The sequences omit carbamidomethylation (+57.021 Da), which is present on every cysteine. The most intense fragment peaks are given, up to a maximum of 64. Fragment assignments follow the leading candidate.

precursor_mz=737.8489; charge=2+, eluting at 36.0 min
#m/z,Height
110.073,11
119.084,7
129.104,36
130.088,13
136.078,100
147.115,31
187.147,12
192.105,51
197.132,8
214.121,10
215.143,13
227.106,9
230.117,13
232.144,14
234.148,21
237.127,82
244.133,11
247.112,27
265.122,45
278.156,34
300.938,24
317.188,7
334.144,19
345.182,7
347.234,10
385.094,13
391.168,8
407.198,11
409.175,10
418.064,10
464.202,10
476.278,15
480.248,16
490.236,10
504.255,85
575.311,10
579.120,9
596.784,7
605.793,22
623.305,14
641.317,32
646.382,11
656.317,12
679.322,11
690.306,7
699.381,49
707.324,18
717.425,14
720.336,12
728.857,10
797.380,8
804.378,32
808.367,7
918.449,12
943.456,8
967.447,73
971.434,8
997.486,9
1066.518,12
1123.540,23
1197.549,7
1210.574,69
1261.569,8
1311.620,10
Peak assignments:
136.078 → Imm-Y
504.255 → y4
237.127 → a2
967.447 → y7
1210.574 → y10
265.122 → b2
129.104 → y1-H2O
278.156 → y2
641.317 → y5
804.378 → y6
147.115 → y1
247.112 → b2-H2O
1123.540 → y9
605.793 → y10++
334.144 → b3-H2O
623.305 → y5-H2O
130.088 → y1-NH3
1066.518 → y8
656.317 → y11++
244.133 → int SGV
407.198 → y3
110.073 → Imm-H
1311.620 → y11
490.236 → b5-H2O
464.202 → int YYH
409.175 → b4
227.106 → int PE
391.168 → b4-H2O
971.434 → b8
345.182 → int TSGV
596.784 → y10-H2O++
Putative peptide: YTSGVYYHPEMK (very strong)
Modifications: none
Calculated monoisotopic mass: 1473.6599 Da
Precursor mass error: +15.9 ppm
Intensity explained: 66%
Cleavages seen: 11 of 11
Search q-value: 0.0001
From protein: Metallophosphoesterase (RAK27_08345, A0AAW9JPU3)
Species: Carnobacterium maltaromaticum
Order not fixed by the main ion series: none

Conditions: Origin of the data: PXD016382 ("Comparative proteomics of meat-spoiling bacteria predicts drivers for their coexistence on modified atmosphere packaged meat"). The sample: material: bacterial cells; medium: meat simulation medium; time: exponential growth phase. The protease here was trypsin. Spectra were recorded on Q Exactive HF-X using HCD fragmentation.